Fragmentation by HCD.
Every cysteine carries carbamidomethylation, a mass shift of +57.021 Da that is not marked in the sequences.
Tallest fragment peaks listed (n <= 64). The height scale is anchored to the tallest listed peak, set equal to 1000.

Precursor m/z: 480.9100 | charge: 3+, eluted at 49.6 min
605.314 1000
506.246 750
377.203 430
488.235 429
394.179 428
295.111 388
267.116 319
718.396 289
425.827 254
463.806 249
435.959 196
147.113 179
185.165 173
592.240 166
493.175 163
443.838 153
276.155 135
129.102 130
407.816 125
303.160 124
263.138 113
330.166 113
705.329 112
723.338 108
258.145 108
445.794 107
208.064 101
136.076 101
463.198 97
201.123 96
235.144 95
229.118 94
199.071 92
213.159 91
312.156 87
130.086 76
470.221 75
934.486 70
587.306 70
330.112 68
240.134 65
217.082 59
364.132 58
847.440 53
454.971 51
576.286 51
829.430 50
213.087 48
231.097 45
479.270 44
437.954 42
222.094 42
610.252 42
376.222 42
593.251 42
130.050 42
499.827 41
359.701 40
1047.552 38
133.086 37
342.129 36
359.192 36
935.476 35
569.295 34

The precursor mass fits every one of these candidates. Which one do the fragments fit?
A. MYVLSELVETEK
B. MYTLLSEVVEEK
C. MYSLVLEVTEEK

Answer: A (MYVLSELVETEK). Series b and y, matched ions: 13 for A, 3 for B and 8 for C.

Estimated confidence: 90%
Ion assignments: y1-H2O at 129.102, y1-NH3 at 130.086, Y immonium at 136.076, y1 at 147.113, internal-VL-CO at 185.165, internal-SE-H2O at 199.071, internal-LS at 201.123, internal-ET-H2O at 213.087, internal-VL at 213.159, internal-SE at 217.082, internal-VE at 229.118, internal-ET at 231.097, internal-YV-CO at 235.144, y2-H2O at 258.145, internal-YV at 263.138, a2 at 267.116, y2 at 276.155, b2 at 295.111, y5^2 at 303.160, internal-LSE-H2O at 312.156, internal-LSE at 330.166, y3-H2O at 359.192, y6^2 at 359.701, internal-YVL at 376.222, y3 at 377.203, b3 at 394.179, y4-H2O at 488.235, y4 at 506.246, b5-H2O at 576.286, y5-H2O at 587.306, y5 at 605.314, b6-H2O at 705.329, y6 at 718.396, b6 at 723.338, y7-H2O at 829.430, y7 at 847.440, y9 at 1047.552